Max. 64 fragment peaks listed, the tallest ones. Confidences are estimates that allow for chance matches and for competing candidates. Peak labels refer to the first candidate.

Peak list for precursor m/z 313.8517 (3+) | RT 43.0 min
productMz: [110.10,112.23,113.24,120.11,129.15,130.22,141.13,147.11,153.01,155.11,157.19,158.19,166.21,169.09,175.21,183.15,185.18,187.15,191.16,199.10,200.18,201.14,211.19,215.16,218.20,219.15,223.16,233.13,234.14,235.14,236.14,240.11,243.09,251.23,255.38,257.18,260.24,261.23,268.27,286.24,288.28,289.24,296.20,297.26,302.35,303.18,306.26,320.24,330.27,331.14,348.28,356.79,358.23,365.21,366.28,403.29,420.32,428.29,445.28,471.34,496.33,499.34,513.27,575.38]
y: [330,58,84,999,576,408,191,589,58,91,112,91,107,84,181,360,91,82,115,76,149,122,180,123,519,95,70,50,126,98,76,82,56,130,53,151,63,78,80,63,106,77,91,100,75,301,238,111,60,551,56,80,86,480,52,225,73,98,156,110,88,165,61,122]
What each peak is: 147.11 y1, 218.20 y2, 356.79 y6 2+, 129.15 y1-H2O, 183.15 b3 2+ or y3 2+, 200.18 a2 or y2-H2O, 288.28 y5 2+ or b5 2+, 365.21 y3 or b3, 575.38 y5 or b5, 110.10 imm. H, 120.11 imm. F
Putative IDs: {"NLHPIFAK": "near certain, 99%"}
Modified residues: none
Chemical formula: C45H70N12O10
Mass error: -0.5 ppm
Matched intensity: 41%
Bonds covered: 3 of 7
Neutral mass: 938.533 Da
Order taken from the database: N1-L2, H3-F6

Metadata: This one is from Salmonella phage SPN3US. Sample details: material: cells; medium: M9CA medium with glucose. Peptides were generated by digestion with trypsin. Acquired on Orbitrap Fusion Lumos. The fragment scans are low resolution (about ±0.5 m/z).